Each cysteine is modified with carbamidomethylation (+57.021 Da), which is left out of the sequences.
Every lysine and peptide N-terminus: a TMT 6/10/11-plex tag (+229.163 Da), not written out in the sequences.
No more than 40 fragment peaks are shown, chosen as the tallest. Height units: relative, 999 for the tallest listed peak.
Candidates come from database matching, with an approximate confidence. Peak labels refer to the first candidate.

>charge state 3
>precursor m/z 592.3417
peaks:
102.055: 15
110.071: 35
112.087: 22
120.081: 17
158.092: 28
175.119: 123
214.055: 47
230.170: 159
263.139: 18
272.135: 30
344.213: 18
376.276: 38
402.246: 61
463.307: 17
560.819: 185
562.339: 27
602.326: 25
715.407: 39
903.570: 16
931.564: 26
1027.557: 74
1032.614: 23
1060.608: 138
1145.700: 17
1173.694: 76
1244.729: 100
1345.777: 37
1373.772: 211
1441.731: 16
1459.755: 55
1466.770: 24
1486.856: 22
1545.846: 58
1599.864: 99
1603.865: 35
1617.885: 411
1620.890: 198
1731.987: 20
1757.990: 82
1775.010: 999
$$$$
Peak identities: 175.119 [y1] | 402.246 [y3] | 602.326 [y5] | 715.407 [y6] | 344.213 [b1] | 931.564 [b4] | 1060.608 [b5] | 1173.694 [b6] | 1244.729 [b7] | 1373.772 [b8] | 1486.856 [b9] | 158.092 [y1-NH3] | 272.135 [y2-NH3] | 903.570 [a4] | 1032.614 [a5] | 1145.700 [a6] | 1345.777 [a8] | 1775.010 [precursor] | 102.055 [Imm-E] | 112.087 [Imm-R-NH3] | 230.170 [tag ion]
ID: NTKQ(+0.98)EIAEINR 0.75 / N(+0.98)TKQEIAEINR 0.20
These differ only in where the modification sits.
Measured neutral mass: 1774.003 Da

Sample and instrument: Organism: Homo sapiens. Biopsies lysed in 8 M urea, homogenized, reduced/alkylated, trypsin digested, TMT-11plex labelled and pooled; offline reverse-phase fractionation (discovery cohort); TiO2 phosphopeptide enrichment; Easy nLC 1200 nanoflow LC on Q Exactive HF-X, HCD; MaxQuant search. Enzymatic digestion was performed using trypsin. The measurements were made on Q Exactive HF-X. Fragment m/z values are singly charged equivalents where a charge could be assigned, and as recorded otherwise.